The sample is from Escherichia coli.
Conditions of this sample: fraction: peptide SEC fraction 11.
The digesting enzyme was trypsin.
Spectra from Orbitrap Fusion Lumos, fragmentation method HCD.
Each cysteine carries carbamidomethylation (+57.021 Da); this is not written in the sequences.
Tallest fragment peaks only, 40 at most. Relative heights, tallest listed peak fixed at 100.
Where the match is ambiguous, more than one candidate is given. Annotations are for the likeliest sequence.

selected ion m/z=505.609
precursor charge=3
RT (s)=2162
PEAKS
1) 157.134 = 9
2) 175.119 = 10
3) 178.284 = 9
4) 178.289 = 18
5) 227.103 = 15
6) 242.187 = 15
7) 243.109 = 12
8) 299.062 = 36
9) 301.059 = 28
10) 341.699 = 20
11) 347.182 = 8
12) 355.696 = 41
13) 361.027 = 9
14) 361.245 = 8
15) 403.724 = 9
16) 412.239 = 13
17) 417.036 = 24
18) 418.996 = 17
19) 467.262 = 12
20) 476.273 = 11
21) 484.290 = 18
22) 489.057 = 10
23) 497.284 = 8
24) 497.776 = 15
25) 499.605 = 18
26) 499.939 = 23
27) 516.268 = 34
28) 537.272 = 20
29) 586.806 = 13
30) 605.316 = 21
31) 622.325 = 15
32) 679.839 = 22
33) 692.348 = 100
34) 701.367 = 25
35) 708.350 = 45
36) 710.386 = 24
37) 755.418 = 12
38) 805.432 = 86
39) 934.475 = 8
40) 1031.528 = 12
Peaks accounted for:
mz,ion
361.245,y(3)
476.273,y(4)
605.316,y(5)
692.348,y(6)
805.432,y(7)
934.475,y(8)
1031.528,y(9)
516.268,y(9)²⁺
701.367,y(12)²⁺
242.187,b(2)
484.290,b(4)
710.386,b(6)
355.696,b(6)²⁺
412.239,b(7)²⁺
467.262,b(4)-NH3
347.182,b(6)-NH3²⁺
403.724,b(7)-NH3²⁺
499.605,precursor-H2O³⁺
227.103,internal PE
243.109,internal NQ
499.939,precursor-H2O³⁺+i
Sequences that fit:
- LKNQPELSEDTIK	99%
Mods: none; Bonds covered: 9 of 12; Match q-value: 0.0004; Protein: Phosphoenolpyruvate carboxylase (ppc, Q8X743); Residues: 111-123; Protein's organism: Escherichia coli; Measured neutral mass: 1513.805 Da; Residues the ladder does not order: N3-Q4, T11-K13